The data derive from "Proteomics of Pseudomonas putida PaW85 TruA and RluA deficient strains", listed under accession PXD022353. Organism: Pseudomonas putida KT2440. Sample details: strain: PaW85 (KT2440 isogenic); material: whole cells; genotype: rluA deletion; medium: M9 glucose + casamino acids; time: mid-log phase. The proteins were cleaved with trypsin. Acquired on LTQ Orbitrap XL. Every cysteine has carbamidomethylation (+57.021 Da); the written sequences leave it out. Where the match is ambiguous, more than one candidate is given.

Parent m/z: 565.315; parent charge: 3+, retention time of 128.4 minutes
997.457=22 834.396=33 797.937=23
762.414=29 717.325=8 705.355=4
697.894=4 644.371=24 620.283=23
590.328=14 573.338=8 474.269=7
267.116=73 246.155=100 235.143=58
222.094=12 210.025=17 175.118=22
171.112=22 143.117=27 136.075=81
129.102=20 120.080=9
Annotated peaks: {"y1 +R": 175.118, "y2 +A": 246.155, "y4 +LD": 474.269, "y5 +V": 573.338, "y6 +A": 644.371, "y13²⁺": 697.894, "y14²⁺ +E": 762.414, "y15²⁺ +A": 797.937, "b2 +VA": 171.112, "a2": 143.117}
Best match: VAEARLPNAQAVLDAR
Posterior probability: 0.99
Molecular formula: C72H124N24O23
Intensity explained: 42%
Bond coverage: 8 of 15
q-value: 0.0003
Protein: ATP-dependent RNA helicase DeaD (deaD, Q88LR1)
Residues: 368-383
Neutral mass: 1692.923 Da